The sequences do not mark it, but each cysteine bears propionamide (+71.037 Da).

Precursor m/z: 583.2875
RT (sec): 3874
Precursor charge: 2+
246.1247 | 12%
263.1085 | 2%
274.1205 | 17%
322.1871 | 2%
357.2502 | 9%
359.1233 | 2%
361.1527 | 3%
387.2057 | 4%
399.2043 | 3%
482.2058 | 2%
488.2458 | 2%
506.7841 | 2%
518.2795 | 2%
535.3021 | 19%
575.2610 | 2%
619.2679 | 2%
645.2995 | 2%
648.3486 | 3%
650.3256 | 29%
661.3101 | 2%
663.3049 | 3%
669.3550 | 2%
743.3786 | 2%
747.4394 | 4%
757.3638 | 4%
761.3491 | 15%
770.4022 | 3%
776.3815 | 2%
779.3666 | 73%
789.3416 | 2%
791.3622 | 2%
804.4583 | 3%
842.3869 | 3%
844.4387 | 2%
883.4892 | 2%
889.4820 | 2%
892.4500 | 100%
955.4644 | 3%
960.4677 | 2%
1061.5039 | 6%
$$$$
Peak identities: 322.1871 (y2), 535.3021 (y4), 650.3256 (y5), 779.3666 (y6), 892.4500 (y7), 274.1205 (b2), 387.2057 (b3), 518.2795 (y4-NH3), 761.3491 (y6-H2O), 1061.5039 (y8-NH3), 246.1247 (a2)
Assignment: SWIEDNVFR
Estimated confidence: 99%
Mods: none; Chemical formula: C53H76N14O16; Calculated monoisotopic mass: 1164.5564 Da; Precursor error: +3.5 ppm; Explained intensity: 78%; Bonds covered: 5 of 8; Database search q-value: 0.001; From protein: Cytoplasmic polyadenylation element-binding protein 2 (CPEB2, Q7Z5Q1); Location: 191-199; Neutral mass: 1164.560 Da; Order not fixed by the main ion series: S1-W2, N6-V7, F8-R9

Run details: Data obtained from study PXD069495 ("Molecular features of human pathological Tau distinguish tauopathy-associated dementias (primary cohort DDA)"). Derived from Homo sapiens. Sample conditions: material: cerebral cortex; clinical group: chronic traumatic encephalopathy; extract: sarkosyl-insoluble fraction. Peptides were produced with trypsin as the protease. Mass spectrometer used: timsTOF Pro.